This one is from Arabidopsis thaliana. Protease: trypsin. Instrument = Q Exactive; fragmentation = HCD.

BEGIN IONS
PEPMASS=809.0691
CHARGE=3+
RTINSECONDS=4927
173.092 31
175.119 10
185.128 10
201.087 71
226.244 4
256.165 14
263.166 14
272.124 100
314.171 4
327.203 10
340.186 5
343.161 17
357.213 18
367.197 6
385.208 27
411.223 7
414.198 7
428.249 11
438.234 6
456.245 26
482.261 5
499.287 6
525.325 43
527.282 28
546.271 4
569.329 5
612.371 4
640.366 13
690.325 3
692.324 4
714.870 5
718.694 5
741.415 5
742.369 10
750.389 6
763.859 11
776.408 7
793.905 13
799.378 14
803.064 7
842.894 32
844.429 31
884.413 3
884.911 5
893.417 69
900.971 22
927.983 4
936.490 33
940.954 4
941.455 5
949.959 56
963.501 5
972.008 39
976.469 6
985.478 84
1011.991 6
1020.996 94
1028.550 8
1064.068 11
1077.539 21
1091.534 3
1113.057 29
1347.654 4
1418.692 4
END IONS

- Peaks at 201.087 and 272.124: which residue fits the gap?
  Difference 71.037, in line with alanine (A) (residue mass 71.037).

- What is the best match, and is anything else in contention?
  AEALAALTSAFNSSPSSKS[Phospho]PPRR (fairly high)

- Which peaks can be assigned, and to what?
  175.119 [y1 +R] | 525.325 [y4 +PPR] | 263.166 [y4++] | 692.324 [y5 +S[Phospho]] | 1091.534 [y9] | 546.271 [y9++] | 690.325 [y12++ +NSS] | 763.859 [y13++ +F] | 799.378 [y14++ +A] | 842.894 [y15++ +S] | 893.417 [y16++ +T] | 949.959 [y17++ +L] | 985.478 [y18++ +A] | 1020.996 [y19++ +A] | 1077.539 [y20++ +L] | 718.694 [y20+++] | 1113.057 [y21++ +A] | 742.369 [y21+++] | 201.087 [b2 +AE] | 272.124 [b3 +A] | 385.208 [b4 +L] | 456.245 [b5 +A] | 527.282 [b6 +A] | 640.366 [b7 +L] | 741.415 [b8 +T] | 976.469 [y8-H2O] | 714.870 [y13-H3PO4++] | 750.389 [y14-H3PO4++] | 793.905 [y15-H3PO4++] | 844.429 [y16-H3PO4++] | 884.413 [y16-H2O++] | 884.911 [y16-NH3++] | 900.971 [y17-H3PO4++] | 940.954 [y17-H2O++] | 941.455 [y17-NH3++] | 936.490 [y18-H3PO4++] | 972.008 [y19-H3PO4++] | 1011.991 [y19-H2O++] | 1064.068 [y21-H3PO4++] | 367.197 [b4-H2O] | 438.234 [b5-H2O] | 1028.550 [b11-H2O] | 173.092 [a2] | 357.213 [a4] | 428.249 [a5] | 499.287 [a6] | 612.371 [a7] | 776.408 [p-H3PO4+++] | 803.064 [p-H2O+++] | 185.128 [internal AL] | 256.165 [internal ALA] | 314.171 [internal EAL] | 327.203 [internal ALAA]